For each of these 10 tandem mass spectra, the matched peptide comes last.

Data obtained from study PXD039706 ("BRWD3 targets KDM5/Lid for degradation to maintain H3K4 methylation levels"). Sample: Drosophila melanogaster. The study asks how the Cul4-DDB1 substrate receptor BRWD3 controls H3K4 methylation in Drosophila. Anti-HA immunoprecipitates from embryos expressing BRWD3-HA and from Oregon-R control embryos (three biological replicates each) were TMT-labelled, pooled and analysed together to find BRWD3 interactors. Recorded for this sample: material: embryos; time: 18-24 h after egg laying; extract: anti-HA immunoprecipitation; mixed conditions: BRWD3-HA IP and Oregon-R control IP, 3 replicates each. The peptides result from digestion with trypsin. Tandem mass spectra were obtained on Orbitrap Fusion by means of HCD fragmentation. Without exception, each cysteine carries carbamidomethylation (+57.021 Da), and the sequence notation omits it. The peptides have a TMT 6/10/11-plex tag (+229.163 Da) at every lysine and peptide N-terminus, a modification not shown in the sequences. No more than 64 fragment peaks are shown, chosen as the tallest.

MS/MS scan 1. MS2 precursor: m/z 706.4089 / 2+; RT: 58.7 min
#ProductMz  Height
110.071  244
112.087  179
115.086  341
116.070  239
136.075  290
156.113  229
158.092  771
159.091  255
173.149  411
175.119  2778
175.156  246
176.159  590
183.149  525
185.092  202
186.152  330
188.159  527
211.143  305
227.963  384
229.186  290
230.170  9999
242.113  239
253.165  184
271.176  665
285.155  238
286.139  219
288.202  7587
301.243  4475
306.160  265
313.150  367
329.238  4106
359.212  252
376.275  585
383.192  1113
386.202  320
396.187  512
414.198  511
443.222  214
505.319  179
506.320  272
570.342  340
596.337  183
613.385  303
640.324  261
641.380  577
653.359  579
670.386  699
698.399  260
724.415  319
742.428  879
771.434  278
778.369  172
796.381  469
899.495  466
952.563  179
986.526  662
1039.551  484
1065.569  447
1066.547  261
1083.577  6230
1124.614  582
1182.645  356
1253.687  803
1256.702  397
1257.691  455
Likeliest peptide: VPSGATPIGDLR - 99%
Monoisotopic mass: 1410.8034 Da
Mass error: -0.1 ppm
Bonds covered: 9 of 11
Peaks accounted for:
112.087: imm R-NH3
158.092: y1-NH3
175.119: y1
183.149: internal-PI-CO
185.092: internal-PS
211.143: internal-PI
230.170: cleaved tag
242.113: internal-PSG
271.176: y2-NH3
286.139: internal-IGD
288.202: y2
301.243: a1
313.150: internal-PSGA
329.238: b1
383.192: internal-PIGD
386.202: y3-NH3
414.198: internal-PSGAT
443.222: y4-NH3
570.342: b4
613.385: a5
641.380: b5
653.359: y6-NH3
670.386: y6
724.415: b6-H2O
742.428: b6
771.434: y7
899.495: y9
952.563: b8
986.526: y10
1065.569: y11-H2O
1066.547: y11-NH3
1083.577: y11
1124.614: b10

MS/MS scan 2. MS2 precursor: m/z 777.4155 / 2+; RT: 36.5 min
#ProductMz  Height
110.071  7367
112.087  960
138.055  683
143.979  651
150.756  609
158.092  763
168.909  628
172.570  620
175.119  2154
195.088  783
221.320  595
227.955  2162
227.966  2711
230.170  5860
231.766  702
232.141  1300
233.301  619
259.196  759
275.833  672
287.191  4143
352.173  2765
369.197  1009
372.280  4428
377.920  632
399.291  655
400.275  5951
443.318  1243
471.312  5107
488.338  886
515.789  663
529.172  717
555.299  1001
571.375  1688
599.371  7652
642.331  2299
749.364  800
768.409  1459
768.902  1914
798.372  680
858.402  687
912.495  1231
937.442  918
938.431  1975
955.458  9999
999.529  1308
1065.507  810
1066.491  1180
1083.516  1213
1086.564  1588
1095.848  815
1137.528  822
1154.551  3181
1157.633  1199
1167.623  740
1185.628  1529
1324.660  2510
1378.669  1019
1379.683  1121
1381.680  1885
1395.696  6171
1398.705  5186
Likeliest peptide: GIAQPSESSVHGR - 99%
Monoisotopic mass: 1552.8161 Da
Mass error: +0.3 ppm
Bonds covered: 11 of 12
Peaks accounted for:
110.071: imm H
112.087: imm R-NH3
158.092: y1-NH3
175.119: y1
195.088: internal-HG
230.170: cleaved tag
232.141: y2
259.196: a1
287.191: b1
352.173: y3-NH3
369.197: y3
372.280: a2
400.275: b2
443.318: a3
471.312: b3
555.299: y5
571.375: a4
599.371: b4
642.331: y6
768.409: prec-H2O++
768.902: prec-NH3++
858.402: y8
912.495: b7
937.442: y9-H2O
938.431: y9-NH3
955.458: y9
999.529: b8
1065.507: y10-H2O
1066.491: y10-NH3
1083.516: y10
1086.564: b9
1137.528: y11-NH3
1154.551: y11
1157.633: a10
1167.623: b10-H2O
1185.628: b10

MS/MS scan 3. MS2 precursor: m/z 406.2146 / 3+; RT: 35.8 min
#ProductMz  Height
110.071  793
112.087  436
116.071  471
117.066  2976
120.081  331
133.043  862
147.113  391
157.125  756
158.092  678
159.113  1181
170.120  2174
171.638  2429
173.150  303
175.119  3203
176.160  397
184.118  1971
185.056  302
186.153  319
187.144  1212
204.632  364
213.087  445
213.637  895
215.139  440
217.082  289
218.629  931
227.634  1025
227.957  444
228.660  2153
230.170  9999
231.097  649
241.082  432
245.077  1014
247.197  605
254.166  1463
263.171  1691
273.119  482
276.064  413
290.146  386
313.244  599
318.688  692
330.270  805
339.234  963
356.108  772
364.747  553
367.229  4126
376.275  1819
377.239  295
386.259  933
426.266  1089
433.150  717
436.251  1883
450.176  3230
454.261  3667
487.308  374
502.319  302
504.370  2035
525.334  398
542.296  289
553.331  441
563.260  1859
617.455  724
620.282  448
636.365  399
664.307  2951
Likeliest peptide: HSVTICDR - 99%
Monoisotopic mass: 1215.6233 Da
Mass error: -1.1 ppm
Bonds covered: 7 of 7
Peaks accounted for:
110.071: imm H
112.087: imm R-NH3
133.043: imm C(cam)
158.092: y1-NH3
175.119: y1
184.118: b1++
187.144: internal-TI-CO
215.139: internal-TI
218.629: b2-H2O++
227.634: b2++
230.170: cleaved tag
273.119: y2-NH3
276.064: internal-CD
290.146: y2
318.688: b4-H2O++
339.234: a1
367.229: b1
426.266: a2
433.150: y3-NH3
436.251: b2-H2O
450.176: y3
454.261: b2
525.334: a3
553.331: b3
563.260: y4
636.365: b4-H2O
664.307: y5

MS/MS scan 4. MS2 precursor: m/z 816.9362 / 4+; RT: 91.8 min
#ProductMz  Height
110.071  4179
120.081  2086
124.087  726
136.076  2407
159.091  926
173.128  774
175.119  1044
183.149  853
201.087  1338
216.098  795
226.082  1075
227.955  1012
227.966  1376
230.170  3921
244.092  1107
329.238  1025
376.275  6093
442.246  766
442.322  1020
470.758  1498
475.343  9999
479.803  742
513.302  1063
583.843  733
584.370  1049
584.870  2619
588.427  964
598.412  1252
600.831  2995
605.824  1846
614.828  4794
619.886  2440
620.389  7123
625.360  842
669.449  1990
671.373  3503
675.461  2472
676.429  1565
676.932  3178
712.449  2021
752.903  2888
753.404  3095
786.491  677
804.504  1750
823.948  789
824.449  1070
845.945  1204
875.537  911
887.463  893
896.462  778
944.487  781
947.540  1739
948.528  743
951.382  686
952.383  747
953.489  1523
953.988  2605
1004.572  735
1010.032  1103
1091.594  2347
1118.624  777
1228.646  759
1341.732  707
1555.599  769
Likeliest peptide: VIGVAYDGSHIYWTNIQNEAESIVK - 99%
Monoisotopic mass: 3263.7232 Da
Mass error: -2.3 ppm
Bonds covered: 21 of 24
Peaks accounted for:
110.071: imm H
136.076: imm Y
159.091: imm W
201.087: internal-EA
216.098: internal-TN
226.082: internal-NE-H2O
230.170: cleaved tag
244.092: internal-NE
329.238: b1
376.275: y1
442.322: b2
475.343: y2
588.427: y3
598.412: b4
605.824: b10-H2O++
614.828: b10++
669.449: b5
671.373: b11++
675.461: y4
752.903: b12++
753.404: b12++ isotope
786.491: y5-H2O
804.504: y5
845.945: b13++
875.537: y6
887.463: b14-H2O++
896.462: b14++
944.487: b15-H2O++
947.540: b7
953.489: b15++
953.988: y14-NH3++
1004.572: b8
1010.032: b16++
1091.594: b9
1118.624: y8
1228.646: b10
1341.732: b11

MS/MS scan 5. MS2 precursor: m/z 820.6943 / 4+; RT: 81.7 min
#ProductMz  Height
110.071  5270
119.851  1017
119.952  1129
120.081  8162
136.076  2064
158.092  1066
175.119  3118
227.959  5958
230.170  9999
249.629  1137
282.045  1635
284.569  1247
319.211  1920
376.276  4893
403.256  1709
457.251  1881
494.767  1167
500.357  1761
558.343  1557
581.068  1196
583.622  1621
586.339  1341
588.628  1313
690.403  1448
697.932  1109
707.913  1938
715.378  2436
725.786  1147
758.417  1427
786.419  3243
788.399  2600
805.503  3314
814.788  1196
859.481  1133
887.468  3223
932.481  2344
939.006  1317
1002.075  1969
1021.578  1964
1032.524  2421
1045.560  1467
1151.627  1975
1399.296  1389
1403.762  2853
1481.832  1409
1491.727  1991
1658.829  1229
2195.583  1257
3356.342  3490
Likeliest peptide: ENIEATFQDLEKPGIDSEPAHVLLR - 90%
Monoisotopic mass: 3278.7553 Da
Mass error: -2.2 ppm
Bonds covered: 11 of 24
Peaks accounted for:
110.071: imm H
120.081: imm F
158.092: y1-NH3
175.119: y1
230.170: cleaved tag
319.211: y5++
403.256: y7++
500.357: y4
558.343: a3
586.339: b3
715.378: b4
786.419: b5
805.503: y7
887.468: b6
939.006: b12++
1002.075: y16++
1021.578: y9
1403.762: y13

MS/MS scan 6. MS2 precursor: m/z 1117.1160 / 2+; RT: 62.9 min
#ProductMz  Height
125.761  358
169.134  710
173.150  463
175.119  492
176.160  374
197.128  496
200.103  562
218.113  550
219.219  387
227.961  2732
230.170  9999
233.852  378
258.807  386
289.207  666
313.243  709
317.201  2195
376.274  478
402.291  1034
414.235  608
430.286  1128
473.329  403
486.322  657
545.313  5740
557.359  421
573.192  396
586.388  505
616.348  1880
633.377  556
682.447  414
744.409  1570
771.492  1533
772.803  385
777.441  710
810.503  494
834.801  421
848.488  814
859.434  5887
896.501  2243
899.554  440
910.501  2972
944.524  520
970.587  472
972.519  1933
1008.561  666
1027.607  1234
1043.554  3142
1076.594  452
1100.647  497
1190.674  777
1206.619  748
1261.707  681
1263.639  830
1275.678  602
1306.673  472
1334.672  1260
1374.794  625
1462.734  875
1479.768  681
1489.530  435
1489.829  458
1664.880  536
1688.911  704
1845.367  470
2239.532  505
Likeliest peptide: SIDAQDLAYGAQKPVQA - 99%
Monoisotopic mass: 2232.2156 Da
Mass error: +0.8 ppm
Bonds covered: 14 of 16
Peaks accounted for:
169.134: internal-PV-CO
197.128: internal-PV
200.103: y2-H2O
218.113: y2
230.170: cleaved tag
289.207: a1
317.201: b1
402.291: a2
414.235: y4
430.286: b2
486.322: internal-QK
545.313: b3
557.359: internal-AQK
616.348: b4
682.447: internal-QKPV
744.409: b5
771.492: y5
859.434: b6
899.554: y6
910.501: b13++
944.524: a7
970.587: y7
972.519: b7
1008.561: b15++
1027.607: y8
1043.554: b8
1190.674: y9
1206.619: b9
1261.707: y10
1263.639: b10
1334.672: b11
1374.794: y11
1462.734: b12
1489.829: y12
1688.911: y14

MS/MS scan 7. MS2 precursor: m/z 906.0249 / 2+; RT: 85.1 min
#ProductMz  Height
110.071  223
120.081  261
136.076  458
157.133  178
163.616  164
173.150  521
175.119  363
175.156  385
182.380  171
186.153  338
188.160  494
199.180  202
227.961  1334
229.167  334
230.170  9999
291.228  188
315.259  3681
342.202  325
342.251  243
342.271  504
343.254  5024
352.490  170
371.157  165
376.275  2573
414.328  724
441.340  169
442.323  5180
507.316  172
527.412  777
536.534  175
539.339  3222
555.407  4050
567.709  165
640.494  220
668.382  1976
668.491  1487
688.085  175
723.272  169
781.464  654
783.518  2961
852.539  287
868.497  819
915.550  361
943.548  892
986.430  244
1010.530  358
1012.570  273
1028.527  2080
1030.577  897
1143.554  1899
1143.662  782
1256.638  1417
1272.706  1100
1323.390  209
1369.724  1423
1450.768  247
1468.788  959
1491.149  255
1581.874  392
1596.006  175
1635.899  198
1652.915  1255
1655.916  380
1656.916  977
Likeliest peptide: IVLLDCSLEYK - 99%
Monoisotopic mass: 1810.0316 Da
Mass error: +2.0 ppm
Bonds covered: 10 of 10
Peaks accounted for:
136.076: imm Y
230.170: cleaved tag
315.259: a1
342.202: internal-LLD
343.254: b1
376.275: y1
414.328: a2
442.323: b2
527.412: a3
539.339: y2
555.407: b3
640.494: a4
668.382: y3
668.491: b4
781.464: y4
783.518: b5
868.497: y5
915.550: a6
943.548: b6
1012.570: b7-H2O
1028.527: y6
1030.577: b7
1143.554: y7
1143.662: b8
1256.638: y8
1272.706: b9
1369.724: y9
1450.768: y10-H2O
1468.788: y10

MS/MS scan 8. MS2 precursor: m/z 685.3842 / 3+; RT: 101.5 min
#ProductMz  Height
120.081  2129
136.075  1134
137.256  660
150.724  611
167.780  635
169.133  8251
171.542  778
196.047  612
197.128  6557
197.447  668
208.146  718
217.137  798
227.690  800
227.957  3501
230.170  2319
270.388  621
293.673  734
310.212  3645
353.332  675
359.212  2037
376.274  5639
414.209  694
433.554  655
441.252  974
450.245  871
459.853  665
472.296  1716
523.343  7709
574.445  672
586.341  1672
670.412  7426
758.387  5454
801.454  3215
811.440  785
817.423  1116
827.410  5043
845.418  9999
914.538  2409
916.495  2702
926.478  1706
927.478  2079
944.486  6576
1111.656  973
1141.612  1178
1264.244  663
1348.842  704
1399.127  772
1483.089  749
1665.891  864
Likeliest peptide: EINGDSVPVLMFFK - 99%
Monoisotopic mass: 2053.1324 Da
Mass error: -0.8 ppm
Bonds covered: 11 of 13
Peaks accounted for:
120.081: imm F
169.133: internal-VP-CO
197.128: internal-VP
230.170: cleaved tag
310.212: internal-PVL
359.212: b1
376.274: y1
441.252: internal-PVLM
472.296: b2
523.343: y2
586.341: b3
670.412: y3
758.387: b5
801.454: y4
817.423: a6
827.410: b6-H2O
845.418: b6
914.538: y5
916.495: a7
926.478: b7-H2O
944.486: b7

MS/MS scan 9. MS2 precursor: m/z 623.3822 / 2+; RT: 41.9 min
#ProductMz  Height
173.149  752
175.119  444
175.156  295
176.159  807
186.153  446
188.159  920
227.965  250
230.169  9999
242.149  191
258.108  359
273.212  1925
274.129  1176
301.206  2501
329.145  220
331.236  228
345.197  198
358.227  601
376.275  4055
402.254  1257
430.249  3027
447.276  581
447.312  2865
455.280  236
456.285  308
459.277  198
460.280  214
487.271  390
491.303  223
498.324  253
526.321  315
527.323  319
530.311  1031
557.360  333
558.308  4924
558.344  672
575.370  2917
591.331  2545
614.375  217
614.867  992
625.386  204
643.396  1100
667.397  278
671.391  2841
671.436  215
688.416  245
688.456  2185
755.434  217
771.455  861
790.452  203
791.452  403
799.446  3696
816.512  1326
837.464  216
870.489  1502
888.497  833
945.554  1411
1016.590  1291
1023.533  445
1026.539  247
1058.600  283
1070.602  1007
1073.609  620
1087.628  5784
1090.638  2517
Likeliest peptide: AEQLQAK - 99%
Monoisotopic mass: 1244.7494 Da
Mass error: +0.3 ppm
Bonds covered: 6 of 6
Peaks accounted for:
230.169: cleaved tag
242.149: internal-QL
258.108: internal-EQ
273.212: a1
301.206: b1
376.275: y1
402.254: a2
430.249: b2
447.312: y2
530.311: a3
557.360: y3-H2O
558.308: b3
558.344: y3-NH3
575.370: y3
614.375: prec-H2O++
614.867: prec-NH3++
643.396: a4
671.391: b4
688.456: y4
771.455: a5
799.446: b5
816.512: y5
870.489: b6
945.554: y6

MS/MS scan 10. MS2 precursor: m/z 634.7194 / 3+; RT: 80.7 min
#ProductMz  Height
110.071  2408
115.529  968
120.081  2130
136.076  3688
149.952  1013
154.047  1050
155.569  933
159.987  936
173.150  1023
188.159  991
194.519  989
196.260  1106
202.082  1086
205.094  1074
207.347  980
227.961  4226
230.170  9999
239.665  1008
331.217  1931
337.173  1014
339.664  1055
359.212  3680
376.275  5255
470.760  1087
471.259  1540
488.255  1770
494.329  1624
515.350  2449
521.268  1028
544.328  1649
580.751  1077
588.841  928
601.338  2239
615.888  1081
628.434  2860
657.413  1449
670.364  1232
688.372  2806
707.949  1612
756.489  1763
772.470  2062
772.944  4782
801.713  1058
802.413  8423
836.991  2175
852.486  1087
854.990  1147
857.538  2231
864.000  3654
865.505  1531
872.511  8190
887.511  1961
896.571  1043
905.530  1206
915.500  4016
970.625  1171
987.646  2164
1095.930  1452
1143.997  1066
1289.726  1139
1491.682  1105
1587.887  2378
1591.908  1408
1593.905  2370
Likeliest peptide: EELSNILTQLRK - 99%
Monoisotopic mass: 1901.1352 Da
Mass error: +0.6 ppm
Bonds covered: 7 of 11
Peaks accounted for:
230.170: cleaved tag
331.217: a1
359.212: b1
376.275: y1
488.255: b2
494.329: y6++
515.350: y2-NH3
601.338: b3
628.434: y3-NH3
670.364: b4-H2O
688.372: b4
707.949: y10++
756.489: y4-NH3
772.470: y11++
802.413: b5
857.538: y5-NH3
915.500: b6
970.625: y6-NH3
987.646: y6